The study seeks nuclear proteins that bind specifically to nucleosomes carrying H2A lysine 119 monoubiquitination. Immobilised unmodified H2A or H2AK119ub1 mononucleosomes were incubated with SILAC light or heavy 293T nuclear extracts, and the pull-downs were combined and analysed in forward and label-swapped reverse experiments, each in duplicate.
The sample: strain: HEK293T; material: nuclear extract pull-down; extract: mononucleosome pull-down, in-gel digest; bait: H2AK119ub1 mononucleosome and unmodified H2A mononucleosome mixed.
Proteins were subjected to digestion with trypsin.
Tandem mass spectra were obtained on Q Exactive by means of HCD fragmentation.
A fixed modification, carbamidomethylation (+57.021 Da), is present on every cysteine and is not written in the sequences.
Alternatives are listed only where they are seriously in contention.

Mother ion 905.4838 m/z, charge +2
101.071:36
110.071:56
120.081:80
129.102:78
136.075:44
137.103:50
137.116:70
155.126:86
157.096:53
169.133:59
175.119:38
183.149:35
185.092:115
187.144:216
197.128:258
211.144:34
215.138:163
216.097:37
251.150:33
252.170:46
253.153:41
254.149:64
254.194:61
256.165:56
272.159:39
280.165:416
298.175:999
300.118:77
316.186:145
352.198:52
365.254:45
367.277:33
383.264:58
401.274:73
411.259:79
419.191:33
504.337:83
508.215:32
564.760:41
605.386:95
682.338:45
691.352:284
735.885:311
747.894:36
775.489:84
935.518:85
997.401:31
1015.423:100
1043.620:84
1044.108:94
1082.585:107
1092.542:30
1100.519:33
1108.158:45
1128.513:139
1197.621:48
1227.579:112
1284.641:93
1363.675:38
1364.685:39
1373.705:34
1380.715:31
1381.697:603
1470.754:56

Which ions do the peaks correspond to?
110.07 imm(H), 120.08 imm(F), 137.12 y1-H2O+, 155.13 y1+, 157.10 internal-PS-CO, 183.15 internal-LP-CO, 185.09 internal-PS, 187.14 a2+, 197.13 b2-H2O+, 211.14 internal-LP, 215.14 b2+, 251.15 internal-HL, 254.15 internal-GLT-H2O, 254.19 y2+, 272.16 internal-GLT, 298.18 b3-H2O+, 300.12 internal-PSD, 316.19 b3+, 352.20 internal-LTH, 367.28 y3+, 411.26 b4-H2O+, 504.34 y4+, 605.39 y5+, 691.35 y12++, 747.89 y13++, 775.49 y7+, 935.52 y8+, 1082.59 y9+, 1197.62 y10+, 1284.64 y11+, 1363.68 y12-H2O+, 1364.69 y12-H2O+ 13C, 1381.70 y12+

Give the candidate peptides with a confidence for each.
#1 LTTLPSDFCGLTHLVK(+8) (confidence 0.99)

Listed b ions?
b2 and b3.

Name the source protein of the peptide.
Leucine-rich repeat-containing protein 59 (LRRC59, Q96AG4), residues 51 to 66.